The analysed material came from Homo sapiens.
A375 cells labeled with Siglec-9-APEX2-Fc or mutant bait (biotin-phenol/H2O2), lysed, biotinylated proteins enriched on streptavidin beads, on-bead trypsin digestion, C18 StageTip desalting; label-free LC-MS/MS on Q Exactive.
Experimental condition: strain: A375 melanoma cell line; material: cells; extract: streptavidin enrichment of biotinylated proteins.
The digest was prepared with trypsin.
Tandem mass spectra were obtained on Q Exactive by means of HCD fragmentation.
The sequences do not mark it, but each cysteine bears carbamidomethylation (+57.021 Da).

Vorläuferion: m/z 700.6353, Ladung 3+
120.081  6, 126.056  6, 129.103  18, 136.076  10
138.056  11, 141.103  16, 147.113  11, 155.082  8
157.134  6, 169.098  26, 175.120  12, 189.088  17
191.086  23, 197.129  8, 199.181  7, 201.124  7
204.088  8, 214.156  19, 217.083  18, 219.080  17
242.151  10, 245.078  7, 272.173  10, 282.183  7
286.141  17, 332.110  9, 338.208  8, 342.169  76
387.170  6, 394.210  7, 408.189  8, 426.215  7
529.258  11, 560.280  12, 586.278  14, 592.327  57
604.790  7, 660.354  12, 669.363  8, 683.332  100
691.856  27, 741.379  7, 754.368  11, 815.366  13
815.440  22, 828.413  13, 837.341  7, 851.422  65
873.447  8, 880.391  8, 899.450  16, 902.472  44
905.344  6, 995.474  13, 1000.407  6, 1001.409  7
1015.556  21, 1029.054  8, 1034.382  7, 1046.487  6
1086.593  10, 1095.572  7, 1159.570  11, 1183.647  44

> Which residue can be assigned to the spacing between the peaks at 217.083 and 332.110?
A difference of 115.027 is observed; it matches aspartate (D), residue mass 115.027.

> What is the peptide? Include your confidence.
SEDEDSLEEAGSPAPGPCPR [secure, 99%]

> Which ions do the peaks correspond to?
683.33,y6
342.17,y6^2+
851.42,y8
217.08,b2
189.09,a2
586.28,y5
995.47,y10
175.12,y1
529.26,y4
754.37,y7
272.17,y2
332.11,b3
426.22,y8^2+
1034.38,b9
905.34,b8

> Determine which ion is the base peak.
Identity of m/z 683.332: y6 - the last 6 residues (PGPCPR), charge 1+.